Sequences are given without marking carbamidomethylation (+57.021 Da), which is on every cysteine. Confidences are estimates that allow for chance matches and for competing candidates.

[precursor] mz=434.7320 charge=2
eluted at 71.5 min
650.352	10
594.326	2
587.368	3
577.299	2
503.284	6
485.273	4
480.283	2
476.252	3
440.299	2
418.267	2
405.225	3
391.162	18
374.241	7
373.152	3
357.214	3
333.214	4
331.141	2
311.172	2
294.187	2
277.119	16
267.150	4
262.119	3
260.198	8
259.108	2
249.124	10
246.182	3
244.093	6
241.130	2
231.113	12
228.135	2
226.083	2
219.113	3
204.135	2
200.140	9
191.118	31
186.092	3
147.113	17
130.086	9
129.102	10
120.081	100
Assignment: AFFENIK
Certainty: high
Close rivals: none
PTMs: none | Elemental formula: C42H61N9O11 | Precursor mass error: +0.5 ppm | Bonds covered: 5 of 6 | Protein match: uroporphyrinogen-III C-methyltransferase (cobA, D5RAQ2) | Neutral mass: 867.449 Da | Residues whose order the peaks leave open: A1-F2
Fragment matches: y1 +K (147.113); y2 +I (260.198); y3 +N (374.241); y4 +E (503.284); y5 +F (650.352); b2 +AF (219.113); y1-H2O (129.102); y1-NH3 (130.086); y3-NH3 (357.214); y4-H2O (485.273); a2 (191.118); int NI-CO (200.140); int EN-H2O (226.083); int NI (228.135); int EN (244.093); int FE-CO (249.124); int FE-H2O (259.108); int FE (277.119); int FEN-H2O (373.152); int FEN (391.162); imm F (120.081)

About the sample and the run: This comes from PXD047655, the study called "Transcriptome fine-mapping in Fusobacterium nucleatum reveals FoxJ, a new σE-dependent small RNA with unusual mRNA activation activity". The sample material stems from Fusobacterium nucleatum subsp. nucleatum ATCC 23726. Experimental condition: strain: ATCC 23726; material: cells; genome: NZ_CP028109.1. The protease here was trypsin. Measured on Orbitrap Fusion (HCD).